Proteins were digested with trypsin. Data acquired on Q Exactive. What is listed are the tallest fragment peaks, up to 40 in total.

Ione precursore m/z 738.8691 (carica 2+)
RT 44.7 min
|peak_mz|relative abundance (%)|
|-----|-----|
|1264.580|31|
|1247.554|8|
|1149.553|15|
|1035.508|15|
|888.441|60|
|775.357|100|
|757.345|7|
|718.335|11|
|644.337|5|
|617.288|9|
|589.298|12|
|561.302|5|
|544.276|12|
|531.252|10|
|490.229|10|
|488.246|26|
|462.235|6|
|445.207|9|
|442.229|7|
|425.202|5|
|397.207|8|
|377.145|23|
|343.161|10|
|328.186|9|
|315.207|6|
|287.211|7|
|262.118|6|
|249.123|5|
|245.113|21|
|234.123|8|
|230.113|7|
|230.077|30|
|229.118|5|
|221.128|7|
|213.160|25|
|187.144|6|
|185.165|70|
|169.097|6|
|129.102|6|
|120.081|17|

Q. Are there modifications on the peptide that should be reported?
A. No.

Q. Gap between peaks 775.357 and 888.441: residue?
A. The residue mass of leucine or isoleucine (L/I) is 113.084, which matches the gap of 113.084.

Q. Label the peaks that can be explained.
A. y2 +PE 245.113, y4 +SR 488.246, y5 +E 617.288, y6 +T 718.335, y7 +G 775.357, y8 +I 888.441, y9 +F 1035.508, y10 +N 1149.553, y11 +D 1264.580, b2 +VI 213.160, b3 +D 328.186, b4 +N 442.229, b5 +F 589.298, y7-H2O 757.345, y11-NH3 1247.554, b4-NH3 425.202, a2 185.165, a5 561.302, int ID 229.118, int DN 230.077, int NF-CO 234.123, int NF 262.118, int IDN 343.161, int DNF 377.145, int IDNF 490.229, immonium F 120.081

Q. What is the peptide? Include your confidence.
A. VIDNFIGTESRPE (secure, 99%)

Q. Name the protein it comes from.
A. DNA-directed RNA polymerase subunit gamma (rpoC1, P42079), residues 229 to 241; number of other genes with the same peptide: 1.

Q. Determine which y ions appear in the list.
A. y2, y4, y5, y6, y7, y8, y9, y10 and y11.